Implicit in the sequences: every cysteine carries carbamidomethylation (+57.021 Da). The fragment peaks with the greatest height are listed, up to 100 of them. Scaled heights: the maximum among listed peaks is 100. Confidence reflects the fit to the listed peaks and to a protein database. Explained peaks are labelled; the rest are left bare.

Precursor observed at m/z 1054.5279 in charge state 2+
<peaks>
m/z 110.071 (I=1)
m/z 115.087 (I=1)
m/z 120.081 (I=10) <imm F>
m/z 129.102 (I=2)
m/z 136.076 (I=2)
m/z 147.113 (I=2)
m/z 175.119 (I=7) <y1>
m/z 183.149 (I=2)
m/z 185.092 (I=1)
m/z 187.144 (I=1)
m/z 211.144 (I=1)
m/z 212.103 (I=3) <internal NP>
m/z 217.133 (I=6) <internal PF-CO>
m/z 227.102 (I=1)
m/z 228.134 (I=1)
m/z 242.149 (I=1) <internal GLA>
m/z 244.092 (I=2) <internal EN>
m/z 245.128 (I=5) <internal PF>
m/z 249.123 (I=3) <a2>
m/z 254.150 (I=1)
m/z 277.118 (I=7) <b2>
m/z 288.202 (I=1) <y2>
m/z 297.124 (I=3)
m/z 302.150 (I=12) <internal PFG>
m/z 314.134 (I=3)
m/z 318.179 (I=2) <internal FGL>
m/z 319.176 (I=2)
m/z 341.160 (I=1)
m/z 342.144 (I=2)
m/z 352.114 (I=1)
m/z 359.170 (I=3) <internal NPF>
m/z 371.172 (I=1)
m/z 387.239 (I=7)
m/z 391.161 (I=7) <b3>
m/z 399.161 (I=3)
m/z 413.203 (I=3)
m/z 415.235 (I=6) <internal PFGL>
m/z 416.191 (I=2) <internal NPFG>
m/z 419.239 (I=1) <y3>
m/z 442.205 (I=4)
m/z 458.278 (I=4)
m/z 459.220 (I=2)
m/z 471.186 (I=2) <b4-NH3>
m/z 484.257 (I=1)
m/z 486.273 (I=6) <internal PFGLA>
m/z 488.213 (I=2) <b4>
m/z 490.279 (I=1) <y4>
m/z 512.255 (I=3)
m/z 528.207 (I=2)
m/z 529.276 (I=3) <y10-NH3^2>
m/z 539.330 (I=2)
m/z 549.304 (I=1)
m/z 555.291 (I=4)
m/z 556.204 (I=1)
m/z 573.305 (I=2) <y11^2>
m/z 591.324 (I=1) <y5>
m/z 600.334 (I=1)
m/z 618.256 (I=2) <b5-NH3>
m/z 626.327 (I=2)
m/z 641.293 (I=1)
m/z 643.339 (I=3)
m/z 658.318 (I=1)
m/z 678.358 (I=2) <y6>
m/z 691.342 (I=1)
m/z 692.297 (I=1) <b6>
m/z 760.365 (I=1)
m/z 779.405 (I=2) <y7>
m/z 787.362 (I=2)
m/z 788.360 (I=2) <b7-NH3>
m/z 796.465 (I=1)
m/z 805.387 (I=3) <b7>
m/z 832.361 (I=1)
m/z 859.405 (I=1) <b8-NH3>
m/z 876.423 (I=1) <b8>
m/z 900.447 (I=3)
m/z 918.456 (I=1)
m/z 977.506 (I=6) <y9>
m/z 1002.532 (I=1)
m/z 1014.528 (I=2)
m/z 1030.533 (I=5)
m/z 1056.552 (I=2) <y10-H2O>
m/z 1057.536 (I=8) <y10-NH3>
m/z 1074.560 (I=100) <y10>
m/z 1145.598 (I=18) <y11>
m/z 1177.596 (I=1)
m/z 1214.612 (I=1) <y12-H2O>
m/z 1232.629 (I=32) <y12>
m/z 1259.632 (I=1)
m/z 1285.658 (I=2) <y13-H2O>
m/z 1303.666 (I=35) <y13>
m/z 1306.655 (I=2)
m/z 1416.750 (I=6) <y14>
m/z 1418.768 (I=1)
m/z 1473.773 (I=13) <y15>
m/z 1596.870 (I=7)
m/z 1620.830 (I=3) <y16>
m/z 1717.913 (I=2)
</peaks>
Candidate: FENPFGLASAPPTTSTAMIR
Confidence: almost certain
Competing matches: none close
Mods: none | Mass error: +0.2 ppm | Share of listed intensity explained: 75% | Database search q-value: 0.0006 | Neutral mass: 2107.041 Da

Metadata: The study covers Spodoptera frugiperda and Trichoplusia ni. Sample details: strain: Sf21; material: cells; extract: tryptic peptides, high pH reversed-phase prefractionated; method: MaxQuant Andromeda peak list, HCD FTMS. enzyme=trypsin. Processing: isotope clusters collapsed and converted to charge 1; other peaks left as measured.